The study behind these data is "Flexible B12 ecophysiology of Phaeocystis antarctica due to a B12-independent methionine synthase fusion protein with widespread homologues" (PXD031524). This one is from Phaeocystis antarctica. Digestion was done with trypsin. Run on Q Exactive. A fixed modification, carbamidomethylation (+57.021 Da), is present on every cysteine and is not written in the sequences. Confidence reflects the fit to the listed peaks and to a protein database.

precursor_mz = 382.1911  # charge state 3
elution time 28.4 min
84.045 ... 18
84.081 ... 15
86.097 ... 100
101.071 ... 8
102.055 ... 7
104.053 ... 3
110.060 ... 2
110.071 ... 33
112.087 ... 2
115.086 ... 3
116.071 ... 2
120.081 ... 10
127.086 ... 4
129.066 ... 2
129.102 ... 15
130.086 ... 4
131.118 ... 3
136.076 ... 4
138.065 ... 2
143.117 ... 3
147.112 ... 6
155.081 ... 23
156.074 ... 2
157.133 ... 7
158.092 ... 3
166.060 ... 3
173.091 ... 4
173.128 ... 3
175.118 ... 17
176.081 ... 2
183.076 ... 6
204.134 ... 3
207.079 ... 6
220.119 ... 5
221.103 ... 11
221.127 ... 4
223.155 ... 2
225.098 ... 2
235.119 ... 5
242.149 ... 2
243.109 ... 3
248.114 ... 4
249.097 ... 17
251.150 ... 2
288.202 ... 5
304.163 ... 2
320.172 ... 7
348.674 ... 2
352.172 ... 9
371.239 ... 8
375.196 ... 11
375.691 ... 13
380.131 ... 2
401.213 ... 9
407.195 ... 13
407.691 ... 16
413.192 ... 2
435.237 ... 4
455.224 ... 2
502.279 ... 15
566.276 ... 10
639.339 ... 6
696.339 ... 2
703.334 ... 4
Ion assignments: 86.097 is L/I immonium; 110.071 is H immonium; 84.045 is E-H2O immonium; 175.118 is y1; 407.691 is y6-NH3++; 502.279 is y4-CH4SO; 566.276 is y4; 352.172 is y5++; 101.071 is Q immonium; 371.239 is y3-CH4SO; 320.172 is y5-CH4SO++; 102.055 is a1; 183.076 is b2-H2O; 639.339 is y5-CH4SO; 288.202 is y2; 435.237 is y3; 703.334 is y5; 173.091 is a2; 158.092 is y1-NH3; 104.053 is M immonium; 112.087 is R-NH3 immonium; 242.149 is int. IQ
First choice: EAIQHMM(ox)IR
Estimated probability: 0.90
Lower-ranked matches: EAIQHM(ox)MIR (confidence 0.05)
The peaks do not settle the modification site.
Matched intensity: 55%
Protein's organism: Phaeocystis antarctica
Order taken from the database: E1-Q4